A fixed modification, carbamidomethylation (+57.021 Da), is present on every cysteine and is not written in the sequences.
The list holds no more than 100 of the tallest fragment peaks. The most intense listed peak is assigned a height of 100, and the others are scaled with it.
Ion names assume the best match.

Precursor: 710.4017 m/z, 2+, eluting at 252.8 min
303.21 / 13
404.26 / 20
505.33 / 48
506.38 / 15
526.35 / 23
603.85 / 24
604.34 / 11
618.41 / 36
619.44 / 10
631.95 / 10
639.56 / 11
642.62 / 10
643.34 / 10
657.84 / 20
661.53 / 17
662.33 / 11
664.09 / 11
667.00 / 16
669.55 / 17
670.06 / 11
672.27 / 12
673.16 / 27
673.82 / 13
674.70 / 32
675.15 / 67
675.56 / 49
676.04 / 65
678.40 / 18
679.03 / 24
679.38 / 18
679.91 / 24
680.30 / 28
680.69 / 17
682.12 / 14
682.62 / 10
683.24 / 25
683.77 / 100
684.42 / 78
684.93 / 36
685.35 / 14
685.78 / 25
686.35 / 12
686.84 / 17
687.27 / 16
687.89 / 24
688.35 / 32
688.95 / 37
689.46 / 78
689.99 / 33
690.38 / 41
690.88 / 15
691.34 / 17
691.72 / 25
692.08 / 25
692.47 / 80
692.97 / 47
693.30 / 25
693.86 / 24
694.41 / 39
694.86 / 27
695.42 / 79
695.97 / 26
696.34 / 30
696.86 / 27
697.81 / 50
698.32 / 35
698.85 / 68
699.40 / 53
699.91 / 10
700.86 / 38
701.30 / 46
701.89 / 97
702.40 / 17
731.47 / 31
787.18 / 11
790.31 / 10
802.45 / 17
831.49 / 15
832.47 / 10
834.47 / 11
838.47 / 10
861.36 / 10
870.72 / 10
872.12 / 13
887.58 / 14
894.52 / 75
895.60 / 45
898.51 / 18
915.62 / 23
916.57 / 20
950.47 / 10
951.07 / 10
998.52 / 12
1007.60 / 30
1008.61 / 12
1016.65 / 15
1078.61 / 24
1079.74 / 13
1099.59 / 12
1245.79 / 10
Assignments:
- y3 +GAR, 303.21
- y4 +T, 404.26
- y5 +T, 505.33
- y6 +L, 618.41
- y7 +L, 731.47
- y8 +Y, 894.52
- y9 +L, 1007.60
- y10 +A, 1078.61
- y11++ +Q, 603.85
- b5, 526.35
- b6 +Y, 689.46
- b7 +L, 802.45
- b8 +L, 915.62
- b9 +T, 1016.65
- b12 +TGA, 1245.79
- b8-NH3, 898.51
- parent-H2O++, 701.30
- y5 isotope, 506.38
- y6 isotope, 619.44
- y8 isotope, 895.60
- y9 isotope, 1008.61
- y10 isotope, 1079.74
Best hit: VNQALYLLTTGAR - high, 99%
Modified residues: none
Molecular formula: C63H106N18O19
Calculated monoisotopic mass: 1418.7882 Da
Error: +0.5 ppm
Matched intensity: 23%
Bonds covered: 10 of 12
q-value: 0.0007

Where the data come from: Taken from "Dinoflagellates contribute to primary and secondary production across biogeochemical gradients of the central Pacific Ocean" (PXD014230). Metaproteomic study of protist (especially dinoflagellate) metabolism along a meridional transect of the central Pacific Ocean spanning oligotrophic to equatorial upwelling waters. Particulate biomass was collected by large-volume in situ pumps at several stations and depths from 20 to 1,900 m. Conditions of this sample: organism: marine plankton community; material: particulate biomass on filter; setting: 500 m depth; station: 5. Protease: trypsin. The experiment used Orbitrap Fusion as its mass spectrometer. Fragment m/z values are accurate only to about 0.5.